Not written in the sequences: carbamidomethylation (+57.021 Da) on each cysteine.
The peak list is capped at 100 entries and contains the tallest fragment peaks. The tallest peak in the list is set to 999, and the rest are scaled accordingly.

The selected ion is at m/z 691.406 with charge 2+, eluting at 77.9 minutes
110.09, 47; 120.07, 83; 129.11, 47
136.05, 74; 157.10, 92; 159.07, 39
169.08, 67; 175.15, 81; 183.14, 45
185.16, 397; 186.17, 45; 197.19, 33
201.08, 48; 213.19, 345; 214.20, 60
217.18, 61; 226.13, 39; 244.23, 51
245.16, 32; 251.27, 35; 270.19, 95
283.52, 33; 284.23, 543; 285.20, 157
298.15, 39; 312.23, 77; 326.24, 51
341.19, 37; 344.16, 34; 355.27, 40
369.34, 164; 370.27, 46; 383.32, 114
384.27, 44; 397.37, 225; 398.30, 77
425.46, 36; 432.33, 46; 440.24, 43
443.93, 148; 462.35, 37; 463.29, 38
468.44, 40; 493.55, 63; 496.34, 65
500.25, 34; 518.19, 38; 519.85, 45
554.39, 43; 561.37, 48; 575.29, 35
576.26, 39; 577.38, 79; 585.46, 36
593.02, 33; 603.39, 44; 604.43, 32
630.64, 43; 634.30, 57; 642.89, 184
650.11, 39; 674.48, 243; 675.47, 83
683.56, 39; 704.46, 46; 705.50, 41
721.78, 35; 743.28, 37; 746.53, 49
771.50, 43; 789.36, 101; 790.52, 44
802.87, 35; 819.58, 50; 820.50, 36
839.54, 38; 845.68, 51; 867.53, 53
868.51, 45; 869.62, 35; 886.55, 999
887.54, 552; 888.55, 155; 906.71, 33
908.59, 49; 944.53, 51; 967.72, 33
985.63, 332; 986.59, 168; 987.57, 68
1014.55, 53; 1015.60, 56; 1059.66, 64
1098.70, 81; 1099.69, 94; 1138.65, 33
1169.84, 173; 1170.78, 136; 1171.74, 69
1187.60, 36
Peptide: LVAIVPDLEVSAR
Chance of being right: 99%
Mods: none
Explained intensity: 57%
Backbone bonds with an ion: 9 of 12
Source protein: Uncharacterized protein (TGME49_258970, S8F418)
Residues: 882-894
Stretches of unproven order: L1-V2, V10-A12
Explained peaks: 886.55 y(8) | 887.54 y(8) M+1 | 284.23 b(3) | 185.16 a(2) | 213.19 b(2) | 985.63 y(9) | 674.48 y(6) | 397.37 b(4) | 1169.84 y(11) | 986.59 y(9) M+1 | 369.34 a(4) | 443.93 y(8) 2+ | 1170.78 y(11) M+1 | 789.36 y(7) | 157.10 y(1)-H2O | 675.47 y(6) M+1 | 1098.70 y(10) | 175.15 y(1) | 398.30 b(4) M+1 | 496.34 b(5) | 561.37 y(5) | 432.33 y(4) | 790.52 y(7) M+1 | 771.50 y(7)-H2O | 468.44 a(5)

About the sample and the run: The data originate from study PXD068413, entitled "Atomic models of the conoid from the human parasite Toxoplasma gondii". The sample was obtained from Toxoplasma gondii. Isolated conoid preparation run on 12% Bis-Tris SDS-PAGE, lanes cut into three sections and pooled, in-gel trypsin digestion; 2 h gradient on C18 CSH nanocolumn, Orbitrap Eclipse OT-IT-HCD. Protease used: trypsin. Instrument: Orbitrap Eclipse. The fragment scans are low resolution (about ±0.5 m/z).